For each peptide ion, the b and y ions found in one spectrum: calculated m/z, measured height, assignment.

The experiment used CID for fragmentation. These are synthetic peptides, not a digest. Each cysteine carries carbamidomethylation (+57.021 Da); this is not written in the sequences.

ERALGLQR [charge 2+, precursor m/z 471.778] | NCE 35
picco 175.119 int. 99 (y1+)
picco 237.145 int. 1 (y4++)
picco 264.150 int. 1 (b5++)
picco 286.151 int. 82 (b2+)
picco 303.178 int. 35 (y2+)
picco 320.692 int. 6 (b6++)
picco 329.206 int. 10 (y6++)
picco 357.188 int. 23 (b3+)
picco 384.722 int. 3 (b7++)
picco 407.256 int. 1000 (y7++)
picco 416.262 int. 25 (y3+)
picco 473.283 int. 3 (y4+)
picco 527.294 int. 29 (b5+)
picco 586.367 int. 83 (y5+)
picco 640.378 int. 119 (b6+)
picco 657.404 int. 239 (y6+)
picco 768.436 int. 151 (b7+)
picco 813.505 int. 1 (y7+)

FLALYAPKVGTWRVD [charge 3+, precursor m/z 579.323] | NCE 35
picco 195.111 int. 1 (y3++)
picco 233.113 int. 155 (y2+)
picco 261.160 int. 165 (b2+)
picco 288.150 int. 3 (y4++)
picco 332.197 int. 132 (b3+)
picco 338.674 int. 2 (y5++)
picco 367.185 int. 2 (y6++)
picco 389.214 int. 2 (y3+)
picco 416.719 int. 5 (y7++)
picco 445.281 int. 86 (b4+)
picco 480.767 int. 7 (y8++)
picco 502.302 int. 9 (b9++)
picco 529.293 int. 107 (y9++)
picco 530.813 int. 27 (b10++)
picco 564.812 int. 144 (y10++)
picco 575.294 int. 1 (y4+)
picco 581.337 int. 1 (b11++)
picco 608.344 int. 40 (b5+)
picco 646.343 int. 445 (y11++)
picco 674.377 int. 2 (b12++)
picco 676.341 int. 5 (y5+)
picco 679.381 int. 26 (b6+)
picco 702.885 int. 210 (y12++)
picco 733.363 int. 13 (y6+)
picco 738.404 int. 1000 (y13++)
picco 752.427 int. 3 (b13++)
picco 776.434 int. 2 (b7+)
picco 794.946 int. 54 (y14++)
picco 801.961 int. 10 (b14++)
picco 832.431 int. 6 (y7+)
picco 904.529 int. 3 (b8+)
picco 960.526 int. 1 (y8+)
picco 1003.598 int. 2 (b9+)
picco 1057.579 int. 3 (y9+)
picco 1060.619 int. 2 (b10+)
picco 1128.616 int. 1 (y10+)
picco 1161.667 int. 1 (b11+)

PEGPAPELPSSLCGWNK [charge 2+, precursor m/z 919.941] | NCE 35
picco 261.156 int. 10 (y2+)
picco 284.124 int. 28 (b3+)
picco 381.177 int. 5 (b4+)
picco 447.235 int. 9 (y3+)
picco 452.214 int. 183 (b5+)
picco 476.221 int. 2 (y8++)
picco 504.257 int. 54 (y4+)
picco 524.748 int. 4 (y9++)
picco 549.267 int. 9 (b6+)
picco 581.290 int. 11 (y10++)
picco 664.287 int. 108 (y5+)
picco 678.309 int. 101 (b7+)
picco 694.337 int. 231 (y12++)
picco 729.856 int. 17 (y13++)
picco 777.371 int. 42 (y6+)
picco 778.382 int. 80 (y14++)
picco 791.393 int. 327 (b8+)
picco 806.893 int. 368 (y15++)
picco 864.403 int. 68 (y7+)
picco 871.414 int. 22 (y16++)
picco 888.446 int. 20 (b9+)
picco 951.435 int. 31 (y8+)
picco 975.478 int. 21 (b10+)
picco 1048.488 int. 1000 (y9+)
picco 1062.510 int. 19 (b11+)
picco 1161.572 int. 307 (y10+)
picco 1175.594 int. 47 (b12+)
picco 1290.615 int. 46 (y11+)
picco 1335.625 int. 53 (b13+)
picco 1387.667 int. 840 (y12+)
picco 1392.646 int. 27 (b14+)
picco 1458.705 int. 32 (y13+)
picco 1555.757 int. 59 (y14+)
picco 1578.726 int. 57 (b15+)
picco 1612.779 int. 54 (y15+)
picco 1692.769 int. 33 (b16+)

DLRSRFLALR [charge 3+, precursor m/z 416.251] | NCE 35
picco 175.119 int. 532 (y1+)
picco 180.124 int. 27 (y3++)
picco 193.113 int. 7 (b3++)
picco 229.118 int. 252 (b2+)
picco 236.629 int. 65 (b4++)
picco 236.666 int. 65 (y4++)
picco 288.203 int. 254 (y2+)
picco 310.200 int. 42 (y5++)
picco 314.680 int. 597 (b5++)
picco 359.240 int. 1000 (y3+)
picco 385.219 int. 182 (b3+)
picco 388.214 int. 211 (b6++)
picco 388.250 int. 211 (y6++)
picco 431.767 int. 675 (y7++)
picco 444.756 int. 215 (b7++)
picco 472.251 int. 581 (b4+)
picco 472.324 int. 581 (y4+)
picco 480.275 int. 842 (b8++)
picco 536.817 int. 675 (b9++)
picco 566.359 int. 31 (y9++)
picco 619.393 int. 581 (y5+)
picco 628.353 int. 10 (b5+)
picco 775.421 int. 3 (b6+)
picco 775.494 int. 3 (y6+)
picco 888.505 int. 5 (b7+)
picco 959.542 int. 9 (b8+)

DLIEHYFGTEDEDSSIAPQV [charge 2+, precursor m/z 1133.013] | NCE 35
picco 342.202 int. 4 (b3+)
picco 343.198 int. 257 (y3+)
picco 414.235 int. 195 (y4+)
picco 471.245 int. 4 (b4+)
picco 527.319 int. 8 (y5+)
picco 603.277 int. 3 (b10++)
picco 608.304 int. 9 (b5+)
picco 614.351 int. 16 (y6+)
picco 701.383 int. 18 (y7+)
picco 725.312 int. 4 (b12++)
picco 771.367 int. 35 (b6+)
picco 816.410 int. 14 (y8+)
picco 826.342 int. 5 (b14++)
picco 869.858 int. 7 (b15++)
picco 918.436 int. 146 (b7+)
picco 926.400 int. 7 (b16++)
picco 945.452 int. 19 (y9+)
picco 961.918 int. 39 (b17++)
picco 962.416 int. 35 (y17++)
picco 975.457 int. 32 (b8+)
picco 1010.445 int. 23 (b18++)
picco 1018.958 int. 15 (y18++)
picco 1060.479 int. 43 (y10+)
picco 1074.474 int. 133 (b19++)
picco 1075.500 int. 38 (y19++)
picco 1076.505 int. 48 (b9+)
picco 1189.522 int. 21 (y11+)
picco 1205.547 int. 79 (b10+)
picco 1290.570 int. 15 (y12+)
picco 1320.574 int. 37 (b11+)
picco 1347.591 int. 87 (y13+)
picco 1449.617 int. 54 (b12+)
picco 1494.659 int. 20 (y14+)
picco 1564.644 int. 54 (b13+)
picco 1651.676 int. 39 (b14+)
picco 1657.723 int. 5 (y15+)
picco 1738.708 int. 31 (b15+)
picco 1794.782 int. 4 (y16+)
picco 1851.792 int. 400 (b16+)
picco 1922.829 int. 1000 (b17+)
picco 1923.824 int. 588 (y17+)

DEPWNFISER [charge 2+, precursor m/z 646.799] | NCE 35
picco 245.077 int. 18 (b2+)
picco 304.162 int. 7 (y2+)
picco 326.177 int. 1 (y5++)
picco 342.130 int. 3 (b3+)
picco 391.194 int. 58 (y3+)
picco 504.278 int. 30 (y4+)
picco 524.764 int. 1000 (y8++)
picco 528.209 int. 10 (b4+)
picco 589.285 int. 8 (y9++)
picco 651.346 int. 3 (y5+)
picco 765.389 int. 33 (y6+)
picco 789.320 int. 18 (b6+)
picco 902.404 int. 37 (b7+)
picco 951.468 int. 13 (y7+)
picco 989.436 int. 5 (b8+)
picco 1048.521 int. 89 (y8+)
picco 1118.479 int. 5 (b9+)

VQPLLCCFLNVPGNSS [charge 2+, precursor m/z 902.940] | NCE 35
picco 307.125 int. 8 (y3+)
picco 364.146 int. 5 (y4+)
picco 438.271 int. 5 (b4+)
picco 461.199 int. 449 (y5+)
picco 551.355 int. 55 (b5+)
picco 560.267 int. 56 (y6+)
picco 674.310 int. 109 (y7+)
picco 711.386 int. 22 (b6+)
picco 787.394 int. 490 (y8+)
picco 871.416 int. 73 (b7+)
picco 934.463 int. 14 (y9+)
picco 1018.485 int. 85 (b8+)
picco 1094.494 int. 27 (y10+)
picco 1131.569 int. 129 (b9+)
picco 1245.612 int. 74 (b10+)
picco 1254.524 int. 90 (y11+)
picco 1344.680 int. 1000 (b11+)
picco 1367.608 int. 44 (y12+)
picco 1577.745 int. 5 (y14+)

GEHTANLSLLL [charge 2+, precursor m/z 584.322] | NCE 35
picco 187.071 int. 2 (b2+)
picco 245.186 int. 108 (y2+)
picco 324.130 int. 3 (b3+)
picco 358.270 int. 11 (y3+)
picco 405.691 int. 1 (b8++)
picco 425.178 int. 17 (b4+)
picco 445.302 int. 39 (y4+)
picco 462.233 int. 192 (b9++)
picco 491.290 int. 6 (y9++)
picco 496.215 int. 65 (b5+)
picco 518.775 int. 1000 (b10++)
picco 558.386 int. 33 (y5+)
picco 610.258 int. 6 (b6+)
picco 672.429 int. 7 (y6+)
picco 723.342 int. 59 (b7+)
picco 810.374 int. 31 (b8+)
picco 844.514 int. 4 (y8+)
picco 923.458 int. 264 (b9+)
picco 981.573 int. 1 (y9+)
picco 1036.542 int. 47 (b10+)

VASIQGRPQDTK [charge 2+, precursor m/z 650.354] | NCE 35
picco 248.160 int. 316 (y2+)
picco 258.145 int. 77 (b3+)
picco 363.187 int. 51 (y3+)
picco 371.229 int. 30 (b4+)
picco 401.214 int. 33 (y7++)
picco 405.235 int. 2 (b8++)
picco 465.244 int. 50 (y8++)
picco 469.264 int. 25 (b9++)
picco 491.246 int. 20 (y4+)
picco 499.287 int. 38 (b5+)
picco 521.786 int. 210 (y9++)
picco 526.778 int. 33 (b10++)
picco 556.309 int. 103 (b6+)
picco 565.302 int. 737 (y10++)
picco 577.302 int. 77 (b11++)
picco 588.299 int. 299 (y5+)
picco 600.820 int. 282 (y11++)
picco 712.410 int. 347 (b7+)
picco 744.400 int. 55 (y6+)
picco 801.421 int. 495 (y7+)
picco 809.463 int. 20 (b8+)
picco 929.480 int. 367 (y8+)
picco 937.521 int. 93 (b9+)
picco 1042.564 int. 37 (y9+)
picco 1052.548 int. 1000 (b10+)
picco 1129.596 int. 79 (y10+)
picco 1153.596 int. 135 (b11+)
picco 1200.633 int. 8 (y11+)

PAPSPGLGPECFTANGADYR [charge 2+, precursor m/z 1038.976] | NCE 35
picco 338.182 int. 123 (y2+)
picco 353.182 int. 11 (b4+)
picco 450.235 int. 3 (b5+)
picco 453.209 int. 8 (y3+)
picco 507.256 int. 5 (b6+)
picco 524.246 int. 6 (y4+)
picco 581.268 int. 26 (y5+)
picco 587.751 int. 2 (y10++)
picco 620.340 int. 28 (b7+)
picco 677.362 int. 17 (b8+)
picco 695.311 int. 37 (y6+)
picco 700.799 int. 5 (y12++)
picco 729.309 int. 8 (y13++)
picco 766.348 int. 37 (y7+)
picco 774.414 int. 2 (b9+)
picco 785.851 int. 14 (y14++)
picco 814.362 int. 12 (y15++)
picco 862.888 int. 751 (y16++)
picco 867.396 int. 41 (y8+)
picco 903.457 int. 16 (b10+)
picco 906.404 int. 33 (y17++)
picco 954.931 int. 1000 (y18++)
picco 990.449 int. 88 (y19++)
picco 1014.464 int. 26 (y9+)
picco 1063.488 int. 6 (b11+)
picco 1174.495 int. 40 (y10+)
picco 1210.556 int. 17 (b12+)
picco 1303.537 int. 10 (y11+)
picco 1311.604 int. 10 (b13+)
picco 1382.641 int. 20 (b14+)
picco 1400.590 int. 116 (y12+)
picco 1457.611 int. 217 (y13+)
picco 1496.684 int. 15 (b15+)
picco 1553.705 int. 7 (b16+)
picco 1570.695 int. 17 (y14+)
picco 1624.742 int. 8 (b17+)
picco 1627.717 int. 20 (y15+)
picco 1724.770 int. 99 (y16+)
picco 1739.769 int. 98 (b18+)
picco 1811.802 int. 13 (y17+)
picco 1902.833 int. 5 (b19+)
picco 1908.854 int. 8 (y18+)

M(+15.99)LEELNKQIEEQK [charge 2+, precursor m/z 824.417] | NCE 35
picco 261.127 int. 142 (b2+)
picco 275.171 int. 360 (y2+)
picco 390.169 int. 342 (b3+)
picco 404.214 int. 240 (y3+)
picco 508.772 int. 12 (y8++)
picco 519.212 int. 312 (b4+)
picco 533.257 int. 674 (y4+)
picco 558.292 int. 27 (b9++)
picco 565.314 int. 71 (y9++)
picco 622.813 int. 55 (b10++)
picco 629.836 int. 413 (y10++)
picco 632.296 int. 199 (b5+)
picco 646.341 int. 638 (y5+)
picco 687.334 int. 121 (b11++)
picco 694.357 int. 504 (y11++)
picco 746.339 int. 175 (b6+)
picco 750.899 int. 127 (y12++)
picco 751.364 int. 155 (b12++)
picco 774.399 int. 735 (y6+)
picco 874.434 int. 160 (b7+)
picco 902.494 int. 523 (y7+)
picco 1002.492 int. 240 (b8+)
picco 1016.537 int. 1000 (y8+)
picco 1115.577 int. 690 (b9+)
picco 1129.621 int. 609 (y9+)
picco 1244.619 int. 665 (b10+)
picco 1258.664 int. 509 (y10+)
picco 1373.662 int. 541 (b11+)
picco 1387.706 int. 337 (y11+)
picco 1501.720 int. 158 (b12+)

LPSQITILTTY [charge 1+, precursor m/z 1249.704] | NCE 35
picco 426.235 int. 303 (b4+)
picco 497.261 int. 6 (y4+)
picco 539.319 int. 194 (b5+)
picco 610.345 int. 23 (y5+)
picco 640.366 int. 386 (b6+)
picco 711.392 int. 14 (y6+)
picco 753.451 int. 1000 (b7+)
picco 824.476 int. 29 (y7+)
picco 866.535 int. 625 (b8+)
picco 952.535 int. 10 (y8+)
picco 967.582 int. 183 (b9+)
picco 1039.567 int. 7 (y9+)
picco 1068.630 int. 243 (b10+)
picco 1136.620 int. 16 (y10+)